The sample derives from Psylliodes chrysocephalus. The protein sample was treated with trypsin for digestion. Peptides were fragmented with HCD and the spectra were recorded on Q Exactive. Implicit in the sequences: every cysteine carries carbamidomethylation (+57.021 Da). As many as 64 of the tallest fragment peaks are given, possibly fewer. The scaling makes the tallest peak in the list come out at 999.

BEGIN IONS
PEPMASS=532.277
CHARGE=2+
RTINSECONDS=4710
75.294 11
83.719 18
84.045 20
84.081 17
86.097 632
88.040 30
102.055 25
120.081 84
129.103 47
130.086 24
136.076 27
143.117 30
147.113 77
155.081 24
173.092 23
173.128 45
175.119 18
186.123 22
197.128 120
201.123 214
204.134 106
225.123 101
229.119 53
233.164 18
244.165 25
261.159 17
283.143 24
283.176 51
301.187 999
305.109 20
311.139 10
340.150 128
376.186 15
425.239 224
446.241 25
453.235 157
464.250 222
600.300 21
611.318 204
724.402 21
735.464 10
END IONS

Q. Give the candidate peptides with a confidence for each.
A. (pyro)-QLDIFYPGK (99%)

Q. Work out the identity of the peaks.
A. a1+ (84.045); imm K-NH3 (84.081); imm L/I (86.097); imm D (88.040); imm F (120.081); y1-H2O+ (129.103); y1-NH3+ (130.086); imm Y (136.076); y1+ (147.113); internal-PG (155.081); y2-H2O+ (186.123); a2+ (197.128); internal-LD-CO (201.123); y2+ (204.134); b2+ (225.123); internal-LD (229.119); internal-IF-CO (233.164); internal-IF (261.159); internal-FY-CO (283.143); y3-H2O+ (283.176); y3+ (301.187); internal-FY (311.139); b3+ (340.150); internal-DIF (376.186); a4+ (425.239); y4-H2O+ (446.241); b4+ (453.235); y4+ (464.250); b5+ (600.300); y5+ (611.318); y6+ (724.402)

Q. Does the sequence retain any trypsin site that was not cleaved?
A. Missed cleavages: none.